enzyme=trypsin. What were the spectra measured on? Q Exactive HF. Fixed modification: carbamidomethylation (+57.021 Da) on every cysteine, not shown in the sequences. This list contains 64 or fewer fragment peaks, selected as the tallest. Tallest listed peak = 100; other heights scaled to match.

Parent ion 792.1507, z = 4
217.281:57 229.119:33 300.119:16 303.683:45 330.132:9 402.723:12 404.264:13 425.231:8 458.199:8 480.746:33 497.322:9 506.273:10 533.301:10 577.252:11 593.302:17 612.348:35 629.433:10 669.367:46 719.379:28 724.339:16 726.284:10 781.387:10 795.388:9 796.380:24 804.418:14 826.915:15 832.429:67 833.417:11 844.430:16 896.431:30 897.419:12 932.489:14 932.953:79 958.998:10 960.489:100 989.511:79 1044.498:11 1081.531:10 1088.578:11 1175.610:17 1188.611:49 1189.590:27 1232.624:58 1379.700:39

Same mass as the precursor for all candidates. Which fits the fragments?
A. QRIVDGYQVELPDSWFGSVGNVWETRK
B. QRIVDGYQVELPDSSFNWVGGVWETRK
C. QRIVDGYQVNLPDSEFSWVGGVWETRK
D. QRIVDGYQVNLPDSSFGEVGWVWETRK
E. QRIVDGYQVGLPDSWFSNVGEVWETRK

It's A: QRIVDGYQVELPDSWFGSVGNVWETRK. Matching b and y ions: 18 for A, 15 for B, 10 for C, 10 for D and 10 for E.

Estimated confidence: 95%
Peak assignments: y(3)+ at 404.26, y(4)+ at 533.30, y(5)+ at 719.38, y(7)+ at 932.49, y(8)+ at 989.51, y(9)+ at 1088.58, y(10)+ at 1175.61, y(11)+ at 1232.62, y(12)+ at 1379.70, y(14)++ at 826.92, y(16)++ at 932.95, b(4)+ at 497.32, b(5)+ at 612.35, b(6)+ at 669.37, b(7)+ at 832.43, b(8)+ at 960.49, b(8)++ at 480.75, b(10)+ at 1188.61, int(VE) at 229.12, int(PDS) at 300.12